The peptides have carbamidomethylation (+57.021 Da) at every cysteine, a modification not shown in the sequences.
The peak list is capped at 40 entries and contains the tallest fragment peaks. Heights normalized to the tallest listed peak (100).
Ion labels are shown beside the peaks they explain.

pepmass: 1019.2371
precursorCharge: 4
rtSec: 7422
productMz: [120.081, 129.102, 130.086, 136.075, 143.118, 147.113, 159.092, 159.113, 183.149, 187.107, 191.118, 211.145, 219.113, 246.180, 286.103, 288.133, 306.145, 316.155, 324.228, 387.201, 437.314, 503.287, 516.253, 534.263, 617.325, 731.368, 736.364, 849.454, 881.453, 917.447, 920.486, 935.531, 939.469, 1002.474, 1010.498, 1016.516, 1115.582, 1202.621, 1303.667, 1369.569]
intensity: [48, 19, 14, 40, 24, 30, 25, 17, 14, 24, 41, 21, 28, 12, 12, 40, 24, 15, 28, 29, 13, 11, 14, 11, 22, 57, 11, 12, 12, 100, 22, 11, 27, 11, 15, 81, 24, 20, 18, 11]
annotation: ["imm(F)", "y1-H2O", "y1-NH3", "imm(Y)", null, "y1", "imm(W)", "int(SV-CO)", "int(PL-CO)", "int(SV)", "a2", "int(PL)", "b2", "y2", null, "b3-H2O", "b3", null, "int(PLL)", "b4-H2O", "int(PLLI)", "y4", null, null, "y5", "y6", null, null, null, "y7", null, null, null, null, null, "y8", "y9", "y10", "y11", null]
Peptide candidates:
  AFSVEPLLIYPTHYTGDDGYVSDTETSVVWNNEQVK, 90%
Molecular formula: C184H269N43O62
Protein match: Procollagen galactosyltransferase 1 (Colgalt1, Q8K297)
Taxon: Mus musculus
Precursor neutral mass: 4072.919 Da
Order taken from the database: A1-F2, V4-E25, E33-Q34

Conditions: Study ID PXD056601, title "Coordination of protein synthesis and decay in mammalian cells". Sample organism: Mus musculus. The study asks how changes in global protein synthesis rates alter protein degradation and dilution rates in mammalian cells. It combines live-cell imaging and modelling with label-free proteomics of mouse fibroblasts (NIH/3T3) and mouse embryonic stem cells (CGR8) treated with cycloheximide or DMSO vehicle. Digestion of the proteins employed trypsin. The measurements used Orbitrap Exploris 480 as the mass spectrometer and HCD for fragmentation.